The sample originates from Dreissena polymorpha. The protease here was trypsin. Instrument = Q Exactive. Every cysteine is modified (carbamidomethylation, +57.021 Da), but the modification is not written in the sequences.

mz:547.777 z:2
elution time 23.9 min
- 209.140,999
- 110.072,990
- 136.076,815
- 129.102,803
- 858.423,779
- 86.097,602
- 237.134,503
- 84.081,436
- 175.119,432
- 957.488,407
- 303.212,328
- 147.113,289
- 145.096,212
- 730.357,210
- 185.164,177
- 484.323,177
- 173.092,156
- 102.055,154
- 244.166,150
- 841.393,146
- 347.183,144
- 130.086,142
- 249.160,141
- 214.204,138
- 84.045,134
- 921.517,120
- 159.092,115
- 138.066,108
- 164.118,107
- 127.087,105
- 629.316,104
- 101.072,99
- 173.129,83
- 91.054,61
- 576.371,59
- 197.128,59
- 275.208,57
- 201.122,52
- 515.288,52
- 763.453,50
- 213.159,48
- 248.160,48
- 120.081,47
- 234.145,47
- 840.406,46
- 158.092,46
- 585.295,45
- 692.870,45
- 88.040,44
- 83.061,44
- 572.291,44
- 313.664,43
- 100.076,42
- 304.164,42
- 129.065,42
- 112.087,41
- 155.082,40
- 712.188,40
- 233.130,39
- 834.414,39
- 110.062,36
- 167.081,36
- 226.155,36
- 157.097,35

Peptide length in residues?
A total of 9 residues.

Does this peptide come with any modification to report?
No, there is none to report.

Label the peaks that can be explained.
| m/z | ion |
|---|---|
| 175.119 | y1 +R |
| 572.291 | y4 +PWN |
| 629.316 | y5 +G |
| 730.357 | y6 +T |
| 858.423 | y7 +Q |
| 957.488 | y8 +V |
| 237.134 | b2 +HV |
| 158.092 | y1-NH3 |
| 840.406 | y7-H2O |
| 841.393 | y7-NH3 |
| 347.183 | b3-H2O |
| 209.140 | a2 |
| 127.087 | GP-CO internal |
| 155.082 | GP internal |
| 84.045 | Imm-Q-NH3 |
| 101.072 | Imm-Q |
| 110.072 | Imm-H |
| 112.087 | Imm-R-NH3 |
| 159.092 | Imm-W |

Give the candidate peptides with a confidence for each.
  HVQTGPWNR [secure, 99%]